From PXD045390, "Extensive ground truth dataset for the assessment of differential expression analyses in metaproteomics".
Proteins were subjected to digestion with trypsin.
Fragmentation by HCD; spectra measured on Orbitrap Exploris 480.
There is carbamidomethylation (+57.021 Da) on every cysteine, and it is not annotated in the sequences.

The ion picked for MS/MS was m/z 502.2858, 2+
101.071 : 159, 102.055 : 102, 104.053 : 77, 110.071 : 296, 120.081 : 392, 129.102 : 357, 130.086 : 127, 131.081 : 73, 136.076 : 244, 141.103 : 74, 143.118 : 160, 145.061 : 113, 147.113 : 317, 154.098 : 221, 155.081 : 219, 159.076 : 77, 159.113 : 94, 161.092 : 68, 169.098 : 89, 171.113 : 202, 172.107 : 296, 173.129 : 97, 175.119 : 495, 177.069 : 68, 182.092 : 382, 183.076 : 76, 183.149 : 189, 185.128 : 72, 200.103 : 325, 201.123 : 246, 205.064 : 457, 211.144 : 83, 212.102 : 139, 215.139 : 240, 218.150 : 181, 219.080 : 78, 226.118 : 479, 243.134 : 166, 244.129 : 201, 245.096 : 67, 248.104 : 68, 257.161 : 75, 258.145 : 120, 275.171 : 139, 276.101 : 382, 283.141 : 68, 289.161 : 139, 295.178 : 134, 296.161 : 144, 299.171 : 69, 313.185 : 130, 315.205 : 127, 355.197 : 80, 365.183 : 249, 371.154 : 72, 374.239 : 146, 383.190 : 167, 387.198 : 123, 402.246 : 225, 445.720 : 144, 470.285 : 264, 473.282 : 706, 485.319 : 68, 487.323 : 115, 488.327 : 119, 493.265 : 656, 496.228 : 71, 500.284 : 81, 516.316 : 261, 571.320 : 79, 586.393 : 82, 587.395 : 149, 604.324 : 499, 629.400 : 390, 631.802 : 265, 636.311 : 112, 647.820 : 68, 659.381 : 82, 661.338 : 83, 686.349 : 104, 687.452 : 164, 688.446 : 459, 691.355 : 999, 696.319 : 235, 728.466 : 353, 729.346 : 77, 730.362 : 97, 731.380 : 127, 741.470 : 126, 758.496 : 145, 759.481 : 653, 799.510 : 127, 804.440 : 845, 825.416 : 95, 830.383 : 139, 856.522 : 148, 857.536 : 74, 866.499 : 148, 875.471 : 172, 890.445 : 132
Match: M[Oxidation]GAVLANIAK
Probability: 99%
Could also be: none in contention
Chemical formula: C43H78N12O13S
Precursor mass error: +3.8 ppm
Explained intensity: 20%
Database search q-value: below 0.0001
Peak annotations:
- 104.053: immonium M
- 129.102: y1-H2O
- 130.086: y1-NH3
- 147.113: y1
- 177.069: a2
- 201.123: y2-NH3
- 205.064: b2
- 212.102: b3-CH4SO
- 218.150: y2
- 248.104: a3
- 276.101: b3
- 315.205: y6++
- 470.285: prec-CH4SO++
- 516.316: y5
- 629.400: y6
- 728.466: y7
- 799.510: y8
- 856.522: y9
Probably mixed in: QALSMAINR (2+, m/z 502.27): y1 175.119, b2 200.103, y2 289.161, b3 313.185, y3 402.246, y4 473.282, y5 604.324, y6 691.355, y7 804.440, y8 875.471